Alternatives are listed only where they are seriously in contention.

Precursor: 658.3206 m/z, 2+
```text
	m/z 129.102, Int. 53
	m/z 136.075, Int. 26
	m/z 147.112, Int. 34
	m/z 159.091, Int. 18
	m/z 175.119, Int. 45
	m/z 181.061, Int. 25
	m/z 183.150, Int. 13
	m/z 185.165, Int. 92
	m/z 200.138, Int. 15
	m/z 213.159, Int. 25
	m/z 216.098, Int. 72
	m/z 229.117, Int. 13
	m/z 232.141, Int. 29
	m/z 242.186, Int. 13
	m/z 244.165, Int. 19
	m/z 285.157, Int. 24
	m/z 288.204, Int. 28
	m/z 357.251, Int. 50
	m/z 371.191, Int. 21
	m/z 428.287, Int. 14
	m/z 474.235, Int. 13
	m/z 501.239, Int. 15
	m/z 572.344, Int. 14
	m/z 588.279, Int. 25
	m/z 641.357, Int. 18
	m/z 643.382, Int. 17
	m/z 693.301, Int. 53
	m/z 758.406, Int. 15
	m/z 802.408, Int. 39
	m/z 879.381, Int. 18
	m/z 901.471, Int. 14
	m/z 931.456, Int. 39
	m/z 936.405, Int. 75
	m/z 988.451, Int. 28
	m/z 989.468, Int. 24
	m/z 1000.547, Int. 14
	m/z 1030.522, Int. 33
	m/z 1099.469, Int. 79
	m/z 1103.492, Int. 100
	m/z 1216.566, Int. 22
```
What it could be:
* VLDDDDAGSAPLK (99%)
Modifications: none | Monoisotopic mass: 1314.6303 Da | Precursor error: -2.8 ppm | Share of listed intensity explained: 44% | Backbone bonds with an ion: 9 of 12 | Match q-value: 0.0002 | Protein: Basigin (BSG, P35613) | Organism: Homo sapiens | Residues whose order the peaks leave open: G8-S9, P11-L12
Marked peaks:
y1-H2O	129.10
y1	147.11
a2	185.17
b2	213.16
int AGS	216.10
y2-H2O	242.19
y3	357.25
y8-NH3 2+	371.19
y4	428.29
y6	572.34
y7	643.38
y8	758.41
y10	988.45
y11	1103.49
y12	1216.57

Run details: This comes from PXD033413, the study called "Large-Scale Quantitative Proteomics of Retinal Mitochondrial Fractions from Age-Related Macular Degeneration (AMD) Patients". The biological source of the sample is Homo sapiens. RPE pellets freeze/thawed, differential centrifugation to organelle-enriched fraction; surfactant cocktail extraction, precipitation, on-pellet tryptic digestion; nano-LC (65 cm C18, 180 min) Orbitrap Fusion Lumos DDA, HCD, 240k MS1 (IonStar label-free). Digestion protease: trypsin. Source instrument: Orbitrap Fusion Lumos.